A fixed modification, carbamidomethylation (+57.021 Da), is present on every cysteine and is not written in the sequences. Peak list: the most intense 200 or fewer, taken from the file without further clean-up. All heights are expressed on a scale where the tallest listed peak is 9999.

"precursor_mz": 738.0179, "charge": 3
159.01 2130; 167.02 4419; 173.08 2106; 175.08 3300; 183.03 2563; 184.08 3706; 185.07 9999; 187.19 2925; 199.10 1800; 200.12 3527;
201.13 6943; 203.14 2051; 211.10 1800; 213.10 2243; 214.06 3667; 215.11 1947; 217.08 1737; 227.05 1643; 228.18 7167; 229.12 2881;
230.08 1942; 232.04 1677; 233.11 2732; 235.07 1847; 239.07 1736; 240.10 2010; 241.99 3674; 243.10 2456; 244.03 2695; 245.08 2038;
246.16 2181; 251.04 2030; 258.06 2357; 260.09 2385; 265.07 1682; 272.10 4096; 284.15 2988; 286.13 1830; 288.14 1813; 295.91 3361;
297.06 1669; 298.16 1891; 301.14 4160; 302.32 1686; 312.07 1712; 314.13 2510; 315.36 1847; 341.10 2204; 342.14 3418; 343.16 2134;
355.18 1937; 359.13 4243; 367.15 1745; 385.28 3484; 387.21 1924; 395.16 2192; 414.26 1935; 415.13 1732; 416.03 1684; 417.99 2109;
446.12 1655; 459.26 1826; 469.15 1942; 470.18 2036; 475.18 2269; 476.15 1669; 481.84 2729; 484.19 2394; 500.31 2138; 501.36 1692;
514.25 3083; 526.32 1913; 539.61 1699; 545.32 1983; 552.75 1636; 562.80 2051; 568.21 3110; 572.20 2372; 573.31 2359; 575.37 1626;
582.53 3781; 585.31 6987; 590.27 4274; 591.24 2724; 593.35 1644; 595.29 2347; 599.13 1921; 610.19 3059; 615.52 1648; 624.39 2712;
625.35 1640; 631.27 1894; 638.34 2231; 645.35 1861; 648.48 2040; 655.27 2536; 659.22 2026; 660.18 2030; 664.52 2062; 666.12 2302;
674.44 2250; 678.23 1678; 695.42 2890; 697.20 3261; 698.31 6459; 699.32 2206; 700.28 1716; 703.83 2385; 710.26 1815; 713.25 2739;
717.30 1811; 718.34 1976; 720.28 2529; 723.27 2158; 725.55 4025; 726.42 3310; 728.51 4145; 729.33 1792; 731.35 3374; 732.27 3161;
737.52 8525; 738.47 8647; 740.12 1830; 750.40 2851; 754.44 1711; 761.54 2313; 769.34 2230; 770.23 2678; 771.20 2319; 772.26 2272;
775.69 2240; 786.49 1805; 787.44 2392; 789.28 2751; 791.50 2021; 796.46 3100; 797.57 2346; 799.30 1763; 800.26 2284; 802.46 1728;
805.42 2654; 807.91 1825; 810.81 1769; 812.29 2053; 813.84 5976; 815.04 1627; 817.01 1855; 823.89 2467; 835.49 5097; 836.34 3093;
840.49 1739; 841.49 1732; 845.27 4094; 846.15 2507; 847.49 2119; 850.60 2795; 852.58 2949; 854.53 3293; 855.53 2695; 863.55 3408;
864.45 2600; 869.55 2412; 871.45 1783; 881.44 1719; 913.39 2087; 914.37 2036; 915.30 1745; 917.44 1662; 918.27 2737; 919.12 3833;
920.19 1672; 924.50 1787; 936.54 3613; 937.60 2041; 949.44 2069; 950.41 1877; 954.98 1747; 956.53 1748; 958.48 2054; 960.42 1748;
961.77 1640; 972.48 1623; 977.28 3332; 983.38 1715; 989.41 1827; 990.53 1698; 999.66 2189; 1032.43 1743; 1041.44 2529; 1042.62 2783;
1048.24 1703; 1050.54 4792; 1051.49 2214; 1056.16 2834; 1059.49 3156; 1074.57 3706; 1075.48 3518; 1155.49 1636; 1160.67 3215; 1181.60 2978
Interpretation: QMVQVSDQDMNTHLAEISR(+10) - 99%
Modified residues: a heavy SILAC label on R19 | Mass error: +1.4 ppm | Intensity explained: 17% | Source protein: Plexin-B2 (PLXNB2, O15031) | Residues whose order the peaks leave open: S6-D9
Fragment matches: [(185.07, "y1"), (232.04, "a2"), (260.09, "b2"), (272.10, "y2"), (341.10, "b3-18"), (359.13, "b3"), (385.28, "y3"), (514.25, "y4"), (585.31, "y5"), (655.27, "b6-18"), (698.31, "y6"), (699.32, "y6 iso1"), (813.84, "y14^2"), (835.49, "y7"), (836.34, "y7 iso1"), (863.55, "y15^2"), (936.54, "y8"), (937.60, "y8 iso1"), (977.28, "y17^2"), (1042.62, "y18^2"), (1050.54, "y9"), (1051.49, "y9 iso1"), (1181.60, "y10")]

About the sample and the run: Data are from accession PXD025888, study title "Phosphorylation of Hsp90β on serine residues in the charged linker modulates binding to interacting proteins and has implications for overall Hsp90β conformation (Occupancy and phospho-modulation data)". Source organism: Homo sapiens. MS used: Orbitrap Fusion. Fragments were measured at unit resolution, so match them within 0.5 m/z.